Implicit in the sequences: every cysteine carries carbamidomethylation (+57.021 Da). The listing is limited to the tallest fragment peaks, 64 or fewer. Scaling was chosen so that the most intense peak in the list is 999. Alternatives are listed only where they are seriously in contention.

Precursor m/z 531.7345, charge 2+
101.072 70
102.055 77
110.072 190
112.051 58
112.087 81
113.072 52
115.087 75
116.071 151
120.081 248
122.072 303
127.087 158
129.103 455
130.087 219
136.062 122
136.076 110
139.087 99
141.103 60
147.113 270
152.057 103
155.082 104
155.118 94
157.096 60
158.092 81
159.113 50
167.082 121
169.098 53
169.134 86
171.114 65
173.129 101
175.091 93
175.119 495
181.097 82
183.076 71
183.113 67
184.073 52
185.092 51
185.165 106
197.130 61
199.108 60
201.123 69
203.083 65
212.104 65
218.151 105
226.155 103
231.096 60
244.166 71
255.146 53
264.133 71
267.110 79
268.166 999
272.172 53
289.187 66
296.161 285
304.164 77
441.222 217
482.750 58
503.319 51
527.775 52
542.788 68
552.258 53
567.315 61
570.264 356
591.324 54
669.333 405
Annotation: y1 = 175.119, y2 = 304.164, y3 = 441.222, y4 = 570.264, y5 = 669.333, y1-17 = 158.092, y4-18 = 552.258, b2-98 = 183.076, b3-98 = 296.161, precursor-98^2+ = 482.750, imm E = 102.055, imm H = 110.072, imm R-17 = 112.087
Peptide: [+42.0106]-AS[+79.9663]LVEHER
Conf.: 99%
Close rivals: none close
Modified residues: acetylation on the N-terminus and phosphorylation on S2
Calculated mass: 1061.4543 Da
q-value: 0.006
Protein's organism: Neurospora crassa
Observed mass: 1061.454 Da
Stretches of unproven order: A1-L3

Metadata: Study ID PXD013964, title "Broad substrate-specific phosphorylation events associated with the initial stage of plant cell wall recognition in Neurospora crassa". The origin of the sample is Neurospora crassa. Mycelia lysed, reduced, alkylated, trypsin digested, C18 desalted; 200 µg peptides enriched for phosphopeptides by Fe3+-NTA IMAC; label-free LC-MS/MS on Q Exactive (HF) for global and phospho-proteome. Protein digestion was performed with trypsin.